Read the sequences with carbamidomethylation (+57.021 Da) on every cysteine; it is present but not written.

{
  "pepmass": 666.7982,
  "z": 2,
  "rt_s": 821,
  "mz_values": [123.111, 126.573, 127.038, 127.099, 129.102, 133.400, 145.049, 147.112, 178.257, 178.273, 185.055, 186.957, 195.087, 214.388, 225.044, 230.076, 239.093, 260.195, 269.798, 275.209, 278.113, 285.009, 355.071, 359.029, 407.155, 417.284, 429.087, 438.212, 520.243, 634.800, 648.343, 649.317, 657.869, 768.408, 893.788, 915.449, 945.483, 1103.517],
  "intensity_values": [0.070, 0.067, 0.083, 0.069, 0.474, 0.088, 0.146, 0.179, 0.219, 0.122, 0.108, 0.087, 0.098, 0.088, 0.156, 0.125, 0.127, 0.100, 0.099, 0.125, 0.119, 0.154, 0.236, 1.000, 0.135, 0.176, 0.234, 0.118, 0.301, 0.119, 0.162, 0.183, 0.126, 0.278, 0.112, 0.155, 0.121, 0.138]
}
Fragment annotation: 147.112 is y1 | 275.209 is y2 | 417.284 is y4 | 768.408 is y7 | 915.449 is y8 | 1103.517 is y10 | 230.076 is b2 | 129.102 is y1-18 | 634.800 is prec-64^2
Top hit: DNSTM[+15.9949]GYMAAKK [high, 98%]
Elemental formula: C54H89N15O20S2
Theoretical neutral mass: 1331.5850 Da
Matched intensity: 27%
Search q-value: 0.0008
Residues whose order the peaks leave open: D1-N2, S3-T4, G6-M8

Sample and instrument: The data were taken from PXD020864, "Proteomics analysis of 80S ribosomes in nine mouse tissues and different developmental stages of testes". The sample was obtained from Mus musculus. Conditions of this sample: material: brain; time: adult; extract: 80S ribosome (monosome) proteins. The enzyme used for digestion was trypsin. The instrument was Orbitrap Fusion Lumos, and the fragmentation method was HCD.